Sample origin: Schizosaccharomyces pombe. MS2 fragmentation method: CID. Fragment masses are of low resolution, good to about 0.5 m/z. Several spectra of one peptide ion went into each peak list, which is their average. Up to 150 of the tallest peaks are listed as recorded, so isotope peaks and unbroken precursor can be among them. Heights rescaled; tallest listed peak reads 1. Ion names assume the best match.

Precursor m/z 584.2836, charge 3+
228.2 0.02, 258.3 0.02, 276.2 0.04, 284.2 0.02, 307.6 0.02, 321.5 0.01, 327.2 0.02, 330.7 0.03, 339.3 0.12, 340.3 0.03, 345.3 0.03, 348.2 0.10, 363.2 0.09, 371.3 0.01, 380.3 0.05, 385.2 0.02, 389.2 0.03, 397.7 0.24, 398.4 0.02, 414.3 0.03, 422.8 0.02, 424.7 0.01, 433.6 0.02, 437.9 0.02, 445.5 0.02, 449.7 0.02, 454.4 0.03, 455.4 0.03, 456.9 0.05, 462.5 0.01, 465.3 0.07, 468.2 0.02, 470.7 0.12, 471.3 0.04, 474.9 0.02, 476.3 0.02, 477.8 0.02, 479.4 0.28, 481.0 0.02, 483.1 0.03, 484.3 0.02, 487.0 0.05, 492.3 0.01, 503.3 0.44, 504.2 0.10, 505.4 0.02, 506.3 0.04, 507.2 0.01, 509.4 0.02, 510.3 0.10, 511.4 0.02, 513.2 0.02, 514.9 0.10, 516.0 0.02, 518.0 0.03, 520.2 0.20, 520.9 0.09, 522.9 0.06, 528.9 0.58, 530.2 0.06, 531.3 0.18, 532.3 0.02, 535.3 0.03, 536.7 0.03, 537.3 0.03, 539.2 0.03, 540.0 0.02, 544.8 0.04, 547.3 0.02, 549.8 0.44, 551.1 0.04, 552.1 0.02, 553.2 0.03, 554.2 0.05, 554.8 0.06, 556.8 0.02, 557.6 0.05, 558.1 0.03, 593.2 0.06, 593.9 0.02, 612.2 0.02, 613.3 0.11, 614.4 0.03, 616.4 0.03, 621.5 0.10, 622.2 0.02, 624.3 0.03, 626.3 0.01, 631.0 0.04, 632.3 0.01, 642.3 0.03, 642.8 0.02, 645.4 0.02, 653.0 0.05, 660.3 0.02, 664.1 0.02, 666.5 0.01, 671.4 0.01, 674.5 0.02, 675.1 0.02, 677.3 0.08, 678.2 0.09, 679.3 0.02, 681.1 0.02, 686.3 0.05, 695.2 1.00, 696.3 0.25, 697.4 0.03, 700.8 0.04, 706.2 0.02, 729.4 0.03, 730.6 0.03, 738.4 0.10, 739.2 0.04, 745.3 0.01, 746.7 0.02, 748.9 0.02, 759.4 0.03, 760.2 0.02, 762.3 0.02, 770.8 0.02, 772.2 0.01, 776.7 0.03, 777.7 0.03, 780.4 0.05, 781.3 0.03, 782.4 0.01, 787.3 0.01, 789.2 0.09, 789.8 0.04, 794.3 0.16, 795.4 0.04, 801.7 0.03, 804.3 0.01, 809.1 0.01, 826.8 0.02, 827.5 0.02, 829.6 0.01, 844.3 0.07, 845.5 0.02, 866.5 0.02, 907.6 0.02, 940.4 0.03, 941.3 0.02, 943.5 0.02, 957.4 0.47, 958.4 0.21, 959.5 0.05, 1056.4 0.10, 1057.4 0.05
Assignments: 276.2 y2 +TR, 363.2 y3 +S, 695.2 y6 +QGM[+15.9949], 348.2 y6 2+, 794.3 y7 +V, 397.7 y7 2+, 531.3 y14 3+, 624.3 b5, 844.3 b7 +YG, 957.4 b8 +L, 479.4 b8 2+, 1056.4 b9 +V, 528.9 b9 2+, 738.4 b13 2+, 789.2 b14 2+ +T, 470.7 b8-NH3 2+ or b8-H2O 2+, 510.3 y4 or b4, 520.2 b9-NH3 2+ or b9-H2O 2+, 621.5 b11 2+ or y11 2+, 678.2 y6-NH3 or y12 2+, 696.3 y6 iso1, 795.4 y7 iso1, 958.4 b8 iso1, 1057.4 b9 iso1
Peptide matches:
1. C[+57.0215]VHINYGLVQGM[+15.9949]STR, 99%
Modifications: carbamidomethylation on C1 and oxidation on M12; Formula: C73H119N23O23S2; Theoretical neutral mass: 1749.8291 Da; Matched intensity: 50%; Cleavages seen: 8 of 14; Protein match: Probable arginine--tRNA ligase, cytoplasmic (mrs1, O74781); Order not fixed by the main ion series: V2-N5, Y6-G7, Q10-M12